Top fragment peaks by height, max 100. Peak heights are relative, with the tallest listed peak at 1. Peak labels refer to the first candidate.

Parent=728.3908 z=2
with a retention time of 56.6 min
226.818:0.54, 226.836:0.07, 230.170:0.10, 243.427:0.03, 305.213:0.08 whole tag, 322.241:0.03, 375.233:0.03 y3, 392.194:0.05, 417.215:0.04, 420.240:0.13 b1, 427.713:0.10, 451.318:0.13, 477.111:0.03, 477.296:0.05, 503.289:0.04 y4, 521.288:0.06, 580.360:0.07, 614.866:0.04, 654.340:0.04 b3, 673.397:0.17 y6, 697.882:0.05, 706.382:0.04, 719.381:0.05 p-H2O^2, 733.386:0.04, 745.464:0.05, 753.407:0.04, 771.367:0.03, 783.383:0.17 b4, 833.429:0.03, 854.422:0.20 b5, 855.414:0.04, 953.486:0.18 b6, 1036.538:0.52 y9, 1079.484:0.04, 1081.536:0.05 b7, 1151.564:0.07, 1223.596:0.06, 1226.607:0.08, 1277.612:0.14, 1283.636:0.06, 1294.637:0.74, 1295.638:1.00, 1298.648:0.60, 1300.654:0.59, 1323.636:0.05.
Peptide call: [+304.2071]-DFSEAVQTVR - 99%
Modifications: a TMTpro tag on the N-terminus | Formula: C57[13C]7H103N15[15N]2O21 | Precursor error: -1.3 ppm | Matched intensity: 25% | Bonds covered: 6 of 9 | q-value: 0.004 | Protein match: Major outer membrane protein (Bd0427, Q6MQN4) | Location: 92-101 | Protein's organism: Bdellovibrio bacteriovorus | Termini: one end was not made by the enzyme

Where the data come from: Protease for the digest: trypsin. These spectra were measured on Orbitrap Fusion Lumos.